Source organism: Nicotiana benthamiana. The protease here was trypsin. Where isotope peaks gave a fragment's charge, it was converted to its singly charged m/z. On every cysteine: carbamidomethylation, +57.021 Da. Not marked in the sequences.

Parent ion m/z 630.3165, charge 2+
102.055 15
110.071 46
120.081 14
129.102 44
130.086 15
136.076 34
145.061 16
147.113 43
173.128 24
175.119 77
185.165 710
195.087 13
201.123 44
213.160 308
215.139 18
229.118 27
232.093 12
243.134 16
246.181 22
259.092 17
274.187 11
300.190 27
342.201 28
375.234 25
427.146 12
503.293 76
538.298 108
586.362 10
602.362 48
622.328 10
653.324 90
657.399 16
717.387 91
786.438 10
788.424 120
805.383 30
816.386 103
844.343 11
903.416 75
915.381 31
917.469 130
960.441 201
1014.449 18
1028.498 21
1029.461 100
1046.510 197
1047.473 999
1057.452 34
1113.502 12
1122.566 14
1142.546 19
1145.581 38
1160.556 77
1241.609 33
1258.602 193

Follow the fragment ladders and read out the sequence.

The precursor appears at m/z 630.3165 with charge 2+; its neutral mass is 1258.618 Da.

For the y series, read from the C-terminus and start from water plus a proton (19.018):
y1 175.119: +156.101 = R
y2 274.187: +99.068 = V
y3 375.234: +101.047 = T
y4 538.298: +163.064 = Y
y5 653.324: +115.026 = D
y6 816.386: +163.062 = Y
y7 903.416: +87.030 = S
y8 960.441: +57.025 = G
y9 1047.473: +87.032 = S
y10 1160.556: +113.083 = L/I
Final y -> MH+: 99.07 = V

Take a proton (1.007) as the start and read the b series from the N-terminus:
b2 213.160: +212.153 = a gap (could be L/I + V, in either order)
b3 300.190: +87.030 = S

The spectrum is assigned to VLSGSYDYTVR, calculated mass 1258.619 Da. The ladders do not distinguish L from I.

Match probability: 0.99
Ion assignments: 136.08 -> imm Y, 145.06 -> internal SG, 173.13 -> internal LS-CO, 175.12 -> y1, 185.17 -> a2, 201.12 -> internal LS, 213.16 -> b2, 232.09 -> internal SGS, 274.19 -> y2, 300.19 -> b3, 375.23 -> y3, 538.30 -> y4, 653.32 -> y5, 816.39 -> y6, 903.42 -> y7, 960.44 -> y8, 1029.46 -> y9-H2O, 1047.47 -> y9, 1142.55 -> y10-H2O, 1160.56 -> y10